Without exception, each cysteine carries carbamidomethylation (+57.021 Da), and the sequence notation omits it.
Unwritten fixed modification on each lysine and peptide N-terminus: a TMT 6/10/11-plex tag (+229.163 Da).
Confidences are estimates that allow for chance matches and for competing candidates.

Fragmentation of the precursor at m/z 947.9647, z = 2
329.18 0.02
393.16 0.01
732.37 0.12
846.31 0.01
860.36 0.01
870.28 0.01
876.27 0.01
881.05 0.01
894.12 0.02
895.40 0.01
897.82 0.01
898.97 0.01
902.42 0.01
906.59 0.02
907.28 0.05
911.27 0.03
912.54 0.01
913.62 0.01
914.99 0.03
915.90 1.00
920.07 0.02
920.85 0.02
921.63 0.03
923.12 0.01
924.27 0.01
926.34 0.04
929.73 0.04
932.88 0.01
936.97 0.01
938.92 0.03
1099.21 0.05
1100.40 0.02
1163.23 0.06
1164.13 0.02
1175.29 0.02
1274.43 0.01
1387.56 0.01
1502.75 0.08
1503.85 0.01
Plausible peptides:
1. CNLDGSGLEVIDAM(ox)R (confidence 90%)
Calculated mass: 1893.9127 Da
Mass error: +1.1 ppm
Share of listed intensity explained: 13%
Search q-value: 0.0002
From protein: Prolow-density lipoprotein receptor-related protein 1 (LRP1, Q07954)
Position in protein: 1769-1783
Protein's organism: Homo sapiens
Precursor neutral mass: 1893.915 Da
Ion assignments:
y(3) 393.16
b(4) 732.37
precursor-H2O 2+ 938.92
b(12) 1502.75
b(12) 13C 1503.85

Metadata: The sample analysed here came from Homo sapiens. Experimental condition: run type: fraction series; material: hiPSC-derived pancreatic endocrine cells and adult pancreatic islets (mixed in TMT pool); extract: basic pH reversed-phase peptide fraction. The protein sample was treated with trypsin for digestion. Fragmentation was carried out by CID, with Orbitrap Fusion as the instrument. The fragment scans are low resolution (about ±0.5 m/z).